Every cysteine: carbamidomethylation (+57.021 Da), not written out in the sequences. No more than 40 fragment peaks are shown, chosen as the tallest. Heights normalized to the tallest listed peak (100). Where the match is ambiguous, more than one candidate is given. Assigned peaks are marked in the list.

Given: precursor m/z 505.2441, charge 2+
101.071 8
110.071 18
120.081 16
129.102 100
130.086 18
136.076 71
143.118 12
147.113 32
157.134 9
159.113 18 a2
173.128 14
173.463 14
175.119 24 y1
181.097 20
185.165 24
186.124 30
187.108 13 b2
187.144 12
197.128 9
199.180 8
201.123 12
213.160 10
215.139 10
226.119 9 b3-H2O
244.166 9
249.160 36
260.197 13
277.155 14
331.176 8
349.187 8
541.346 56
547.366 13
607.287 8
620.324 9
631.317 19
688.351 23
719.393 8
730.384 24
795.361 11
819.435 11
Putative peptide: VSGAM(+15.99)IMER 60%; alternatively VSGAMIM(+15.99)ER 30%

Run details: Cecal microbial cells incubated anaerobically at 37 °C in 10-fold diluted Gifu medium with 4 g/l inulin or U-13C-inulin; proteins trypsin-digested; label-free DDA LC-MS/MS on Orbitrap Fusion. enzyme=trypsin. Fragmentation was carried out by HCD, with Orbitrap Fusion as the instrument.